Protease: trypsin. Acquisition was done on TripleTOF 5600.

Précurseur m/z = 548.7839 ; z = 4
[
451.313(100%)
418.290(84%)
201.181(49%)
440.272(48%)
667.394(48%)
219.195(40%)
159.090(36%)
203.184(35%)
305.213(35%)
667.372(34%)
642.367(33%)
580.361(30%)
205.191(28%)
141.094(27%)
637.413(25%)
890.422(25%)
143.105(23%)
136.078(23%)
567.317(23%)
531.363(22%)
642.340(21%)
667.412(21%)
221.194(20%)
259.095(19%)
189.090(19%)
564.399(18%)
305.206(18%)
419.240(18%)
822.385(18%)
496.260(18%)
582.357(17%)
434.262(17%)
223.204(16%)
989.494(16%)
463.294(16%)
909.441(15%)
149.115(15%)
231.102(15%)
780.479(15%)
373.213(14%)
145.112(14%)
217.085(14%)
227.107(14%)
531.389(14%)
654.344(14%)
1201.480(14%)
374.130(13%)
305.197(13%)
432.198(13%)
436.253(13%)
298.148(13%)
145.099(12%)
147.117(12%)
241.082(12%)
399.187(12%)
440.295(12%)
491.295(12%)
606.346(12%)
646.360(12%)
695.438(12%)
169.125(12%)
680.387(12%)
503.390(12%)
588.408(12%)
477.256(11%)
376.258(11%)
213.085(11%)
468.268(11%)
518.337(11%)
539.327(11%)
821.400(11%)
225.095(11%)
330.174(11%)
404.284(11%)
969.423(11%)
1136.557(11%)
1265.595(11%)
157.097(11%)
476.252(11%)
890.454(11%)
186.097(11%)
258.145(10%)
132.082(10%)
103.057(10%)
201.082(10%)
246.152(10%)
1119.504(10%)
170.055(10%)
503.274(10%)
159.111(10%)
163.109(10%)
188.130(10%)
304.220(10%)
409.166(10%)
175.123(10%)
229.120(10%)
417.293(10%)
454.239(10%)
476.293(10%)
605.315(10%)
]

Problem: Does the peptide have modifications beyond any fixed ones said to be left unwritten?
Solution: Yes, this peptide has an iTRAQ 8-plex tag on the N-terminus and an iTRAQ 8-plex tag on K13.

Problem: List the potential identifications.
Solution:
1. [+304.2054]-WNTDSVEEFLSEK[+304.2054] (99%)

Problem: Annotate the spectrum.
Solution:
451.313 → y1
580.361 → y2
667.394 → y3
780.479 → y4
491.295 → b1
821.400 → b4
1136.557 → b7
1265.595 → b8
890.422 → b5-18
989.494 → b6-18
463.294 → a1
159.090 → immonium W
305.213 → tag ion

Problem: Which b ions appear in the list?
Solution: b1, b4, b7 and b8.